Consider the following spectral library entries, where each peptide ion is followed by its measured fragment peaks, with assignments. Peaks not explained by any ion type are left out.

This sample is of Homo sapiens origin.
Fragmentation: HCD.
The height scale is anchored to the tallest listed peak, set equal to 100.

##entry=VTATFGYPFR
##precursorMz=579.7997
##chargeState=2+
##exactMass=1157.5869
# Peak m/z | Int. | annotation
639.322 | 100 | y5
958.474 | 82 | y8
786.391 | 75 | y6
183.112 | 74 | b2-H2O
173.128 | 72 | a2
120.081 | 55 | Imm-F
887.438 | 52 | y7
201.123 | 48 | b2
419.239 | 43 | y3
402.212 | 42 | y3-NH3
175.119 | 39 | y1
173.091 | 30 | TA internal
254.149 | 29 | b3-H2O
136.075 | 23 | Imm-Y
1059.518 | 20 | y9
582.302 | 19 | y4
145.097 | 19 | TA-CO internal
221.127 | 13 | TF-CO internal
249.122 | 13 | TF internal
256.127 | 12 | TAT-H2O internal
322.185 | 11 | y2
245.128 | 11 | PF internal
231.112 | 11 | TF-H2O internal
217.133 | 11 | PF-CO internal
470.736 | 7 | y8-H2O++
155.080 | 7 | TA-H2O internal
158.092 | 7 | y1-NH3
355.195 | 7 | b4-H2O
940.458 | 6 | y8-H2O
274.139 | 4 | TAT internal
112.086 | 4 | Imm-R-NH3
1041.518 | 4 | y9-H2O
$$$$
Match probability: 0.99

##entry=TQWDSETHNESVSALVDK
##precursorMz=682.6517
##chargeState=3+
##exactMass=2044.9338
# Peak m/z | Int. | annotation
908.920 | 100 | y16++
230.113 | 91 | b2
815.879 | 36 | y15++
262.139 | 34 | y2
758.368 | 28 | y14++
147.112 | 27 | y1
159.091 | 19 | Imm-W
900.403 | 19 | y16-NH3++
361.207 | 18 | y3
632.362 | 18 | y6
650.331 | 16 | y12++
1061.556 | 16 | y10
818.461 | 16 | y8
964.446 | 13 | y17-NH3++
899.906 | 7 | y16-H2O++
474.293 | 7 | y4
212.103 | 5 | b2-H2O
202.117 | 5 | a2
1299.655 | 5 | y12
258.144 | 4 | VSA internal
$$$$
Match probability: 0.99